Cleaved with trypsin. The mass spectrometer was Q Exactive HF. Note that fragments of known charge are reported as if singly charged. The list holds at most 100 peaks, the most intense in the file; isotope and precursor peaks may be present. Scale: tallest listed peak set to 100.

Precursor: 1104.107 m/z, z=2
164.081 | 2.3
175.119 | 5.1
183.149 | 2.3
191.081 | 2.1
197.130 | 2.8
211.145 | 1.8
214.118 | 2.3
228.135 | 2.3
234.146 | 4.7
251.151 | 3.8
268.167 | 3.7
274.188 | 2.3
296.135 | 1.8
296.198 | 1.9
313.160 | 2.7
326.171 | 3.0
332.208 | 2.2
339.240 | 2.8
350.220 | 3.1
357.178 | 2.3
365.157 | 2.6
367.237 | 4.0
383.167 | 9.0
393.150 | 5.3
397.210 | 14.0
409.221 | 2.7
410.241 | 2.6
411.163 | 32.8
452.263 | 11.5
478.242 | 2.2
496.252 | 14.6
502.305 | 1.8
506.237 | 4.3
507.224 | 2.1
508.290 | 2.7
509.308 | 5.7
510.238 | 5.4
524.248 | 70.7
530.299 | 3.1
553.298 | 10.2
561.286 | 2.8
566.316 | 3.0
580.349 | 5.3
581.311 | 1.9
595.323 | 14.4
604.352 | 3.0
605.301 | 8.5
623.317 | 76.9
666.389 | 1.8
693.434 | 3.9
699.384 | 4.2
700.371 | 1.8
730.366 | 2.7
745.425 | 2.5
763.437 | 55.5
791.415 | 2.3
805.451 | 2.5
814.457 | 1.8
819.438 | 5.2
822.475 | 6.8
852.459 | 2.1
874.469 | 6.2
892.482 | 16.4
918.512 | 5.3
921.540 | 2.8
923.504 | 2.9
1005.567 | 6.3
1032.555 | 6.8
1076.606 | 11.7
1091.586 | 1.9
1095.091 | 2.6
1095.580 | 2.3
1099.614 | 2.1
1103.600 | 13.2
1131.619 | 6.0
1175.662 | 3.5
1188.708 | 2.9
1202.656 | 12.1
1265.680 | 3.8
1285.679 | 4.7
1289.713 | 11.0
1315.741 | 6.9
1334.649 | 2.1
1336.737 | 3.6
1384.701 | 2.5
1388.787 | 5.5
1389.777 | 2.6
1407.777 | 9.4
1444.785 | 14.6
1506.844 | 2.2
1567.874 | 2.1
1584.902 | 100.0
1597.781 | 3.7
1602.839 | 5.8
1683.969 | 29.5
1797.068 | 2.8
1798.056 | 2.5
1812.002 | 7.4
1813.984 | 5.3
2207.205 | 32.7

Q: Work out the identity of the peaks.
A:
183.149 internal PL-28
197.130 internal VP
211.145 internal PL
214.118 internal VN
234.146 y2
251.151 internal HI
268.167 internal PLG
296.135 internal GTH
296.198 internal VPV
350.220 internal HIV
367.237 internal PLGV
383.167 a4
393.150 b4-18
397.210 y3
409.221 internal GTHI
410.241 internal PVVN
411.163 b4
496.252 a5
506.237 b5-18
507.224 b5-17
509.308 internal PVVNV
524.248 b5
530.299 internal PLGVY
553.298 y5
566.316 b11^2
580.349 internal PVVNVA
595.323 a6
605.301 b6-18
623.317 b6
666.389 y6
745.425 y7-18
763.437 y7
819.438 b8
874.469 y8-18
892.482 y8
918.512 b9
1005.567 y9
1032.555 b10
1076.606 y10
1131.619 b11
1175.662 y11
1202.656 b12
1289.713 y12
1315.741 b13
1388.787 y13
1444.785 b14
1567.874 y15-17
1584.902 y15
1683.969 y16
1797.068 y17
1798.056 y17 M+1
2207.205 prec

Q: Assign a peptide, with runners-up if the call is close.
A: N(deam)GTHIVPVVNVAIEPLGVYSK
Confidence: very likely, 95%

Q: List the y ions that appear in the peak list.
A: y2, y3, y5, y6, y7, y8, y9, y10, y11, y12, y13, y15, y16 and y17.